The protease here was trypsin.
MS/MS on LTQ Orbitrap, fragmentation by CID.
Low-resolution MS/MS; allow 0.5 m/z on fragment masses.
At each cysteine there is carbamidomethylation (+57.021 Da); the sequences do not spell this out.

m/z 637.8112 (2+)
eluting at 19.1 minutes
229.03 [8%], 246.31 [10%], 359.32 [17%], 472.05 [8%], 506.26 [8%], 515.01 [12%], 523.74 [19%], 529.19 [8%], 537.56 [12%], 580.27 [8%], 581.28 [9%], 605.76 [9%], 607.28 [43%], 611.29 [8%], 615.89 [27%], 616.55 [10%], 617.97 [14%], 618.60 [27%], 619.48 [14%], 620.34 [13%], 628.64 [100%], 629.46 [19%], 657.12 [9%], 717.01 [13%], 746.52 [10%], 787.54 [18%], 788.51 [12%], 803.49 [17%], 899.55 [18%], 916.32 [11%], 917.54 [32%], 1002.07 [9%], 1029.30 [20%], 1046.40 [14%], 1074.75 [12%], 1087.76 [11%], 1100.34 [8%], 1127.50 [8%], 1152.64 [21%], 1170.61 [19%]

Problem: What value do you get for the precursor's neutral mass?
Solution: Multiplying (m/z − 1.00728) by 2 gives a neutral mass of 1273.608 Da.

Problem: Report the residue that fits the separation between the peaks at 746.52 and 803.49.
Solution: The spacing of 56.97 matches glycine (G), whose residue mass is 57.02.

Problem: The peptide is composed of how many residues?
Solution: Length: 11 residues.

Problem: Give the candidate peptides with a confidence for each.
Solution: {"DIENGQCVLAR": "99%"}

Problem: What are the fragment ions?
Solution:
b2: 229.03
y2: 246.31
y3: 359.32
b4: 472.05
y9^2: 523.74
b5: 529.19
y10^2: 580.27
parent-18^2: 628.64
b6: 657.12
y6: 746.52
y7: 803.49
b8: 916.32
y8: 917.54
y9: 1046.40
b10: 1100.34

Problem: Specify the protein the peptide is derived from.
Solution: Proline--tRNA ligase (proS, A0ABY6HBW2, Acetobacterium wieringae), residues 356 to 366; number of other genes with the same peptide: 1.

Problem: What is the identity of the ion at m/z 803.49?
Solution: The identity of the m/z 803.49 peak is y7: the last 7 residues (GQCVLAR), charge 1+.

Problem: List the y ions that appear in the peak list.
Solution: y2, y3, y6, y7, y8, y9 and y10.

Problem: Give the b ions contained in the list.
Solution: b2, b4, b5, b6, b8 and b10.